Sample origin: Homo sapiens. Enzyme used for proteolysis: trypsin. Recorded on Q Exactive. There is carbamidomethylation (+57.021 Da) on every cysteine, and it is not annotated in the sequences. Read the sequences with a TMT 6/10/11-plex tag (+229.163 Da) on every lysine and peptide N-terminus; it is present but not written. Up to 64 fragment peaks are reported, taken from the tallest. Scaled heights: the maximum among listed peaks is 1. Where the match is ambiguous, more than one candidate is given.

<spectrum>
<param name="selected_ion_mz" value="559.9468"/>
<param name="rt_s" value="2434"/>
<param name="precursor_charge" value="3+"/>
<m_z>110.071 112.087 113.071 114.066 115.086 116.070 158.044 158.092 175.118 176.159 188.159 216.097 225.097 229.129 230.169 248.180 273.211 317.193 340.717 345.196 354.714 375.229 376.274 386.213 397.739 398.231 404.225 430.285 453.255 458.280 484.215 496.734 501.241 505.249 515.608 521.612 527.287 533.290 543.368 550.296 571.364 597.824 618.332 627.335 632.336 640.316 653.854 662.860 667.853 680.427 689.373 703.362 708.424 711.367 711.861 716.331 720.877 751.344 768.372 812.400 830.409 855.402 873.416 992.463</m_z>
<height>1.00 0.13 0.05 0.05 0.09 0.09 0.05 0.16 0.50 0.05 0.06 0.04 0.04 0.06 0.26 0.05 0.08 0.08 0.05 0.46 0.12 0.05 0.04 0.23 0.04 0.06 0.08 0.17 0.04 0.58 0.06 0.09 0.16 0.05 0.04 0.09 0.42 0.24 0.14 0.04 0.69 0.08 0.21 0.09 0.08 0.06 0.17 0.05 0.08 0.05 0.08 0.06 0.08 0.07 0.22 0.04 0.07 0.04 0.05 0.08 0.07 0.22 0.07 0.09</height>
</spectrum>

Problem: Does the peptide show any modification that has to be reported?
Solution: Yes (phosphorylation on S9).

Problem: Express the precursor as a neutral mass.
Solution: Mass (neutral) 1676.819 Da, computed as (m/z − 1.00728) × 3.

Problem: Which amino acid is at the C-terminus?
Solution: R (arginine).

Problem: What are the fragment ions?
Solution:
y1 +R: 175.118
y3 +AA: 317.193
b1 +D: 345.196
b2 +L: 458.280
b3 +L: 571.364
b4 +H: 708.424
b4^2+: 354.714
b5^2+ +S: 398.231
b8^2+ +QRD: 597.824
y1-NH3: 158.092
y2-NH3: 229.129
y4-H3PO4: 386.213
y5-H3PO4: 501.241
y9-H3PO4^2+: 505.249
y11-H3PO4^2+: 618.332
b6-H2O^2+: 453.255
b9-H3PO4^2+: 632.336
b10-H3PO4^2+: 667.853
a2: 430.285
a3: 543.368
a4: 680.427
parent-H3PO4^3+: 527.287
internal SQ: 216.097
internal HS: 225.097
imm H: 110.071
imm R-NH3: 112.087
whole tag: 230.169

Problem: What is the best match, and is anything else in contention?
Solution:
1) DLLHSQRDS(+79.97)AAR 0.98

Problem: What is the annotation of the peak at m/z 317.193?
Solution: m/z 317.193 is identified as y3, representing the last 3 residues (AAR), charge 1+.

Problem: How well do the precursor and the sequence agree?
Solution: Theoretical m/z 559.9472; mass error -0.8 ppm.